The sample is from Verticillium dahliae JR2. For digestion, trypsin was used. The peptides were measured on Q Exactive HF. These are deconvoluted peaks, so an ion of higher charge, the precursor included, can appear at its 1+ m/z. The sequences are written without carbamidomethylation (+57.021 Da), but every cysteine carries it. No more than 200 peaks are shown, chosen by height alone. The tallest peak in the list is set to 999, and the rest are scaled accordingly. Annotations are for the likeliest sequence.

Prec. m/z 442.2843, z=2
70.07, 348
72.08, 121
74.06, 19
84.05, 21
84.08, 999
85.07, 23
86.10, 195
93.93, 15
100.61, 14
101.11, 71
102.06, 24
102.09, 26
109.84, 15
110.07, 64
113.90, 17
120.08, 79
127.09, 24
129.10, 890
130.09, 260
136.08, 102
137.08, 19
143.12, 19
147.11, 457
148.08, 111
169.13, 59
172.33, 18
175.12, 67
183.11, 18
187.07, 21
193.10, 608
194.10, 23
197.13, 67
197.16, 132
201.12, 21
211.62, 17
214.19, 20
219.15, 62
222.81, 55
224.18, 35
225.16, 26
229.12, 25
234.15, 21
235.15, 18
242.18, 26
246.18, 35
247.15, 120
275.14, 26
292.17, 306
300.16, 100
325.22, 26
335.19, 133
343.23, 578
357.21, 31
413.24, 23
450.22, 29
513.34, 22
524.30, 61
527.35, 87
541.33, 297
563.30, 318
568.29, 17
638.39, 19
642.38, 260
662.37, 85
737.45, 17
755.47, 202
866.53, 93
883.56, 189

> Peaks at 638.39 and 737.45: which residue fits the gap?
The two peaks differ by 99.06; this matches valine (V), residue mass 99.07.

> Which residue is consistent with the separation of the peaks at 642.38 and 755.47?
Gap of 113.09 observed, consistent with residue mass 113.08 for leucine or isoleucine (L/I).

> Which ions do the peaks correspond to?
147.11,y1 +K
246.18,y2 +V
343.23,y3 +P
527.35,y5 +AL
642.38,y6 +D
755.47,y7 +L
242.18,b2 +KL
357.21,b3 +D
541.33,b5 +AL
638.39,b6 +P
737.45,b7 +V
129.10,y1-H2O
130.09,y1-NH3
325.22,y3-H2O
224.18,b2-H2O
225.16,b2-NH3
524.30,b5-NH3
101.11,a1
214.19,a2
513.34,a5
883.56,parent
300.16,int(LDA)
413.24,int(LDAL)
70.07,immonium P
72.08,immonium V
84.08,immonium K-NH3
86.10,immonium L/I

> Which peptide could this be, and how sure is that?
* KLDALPVK, probability 99%

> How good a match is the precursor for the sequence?
Computed m/z 442.2842, giving +0.2 ppm error.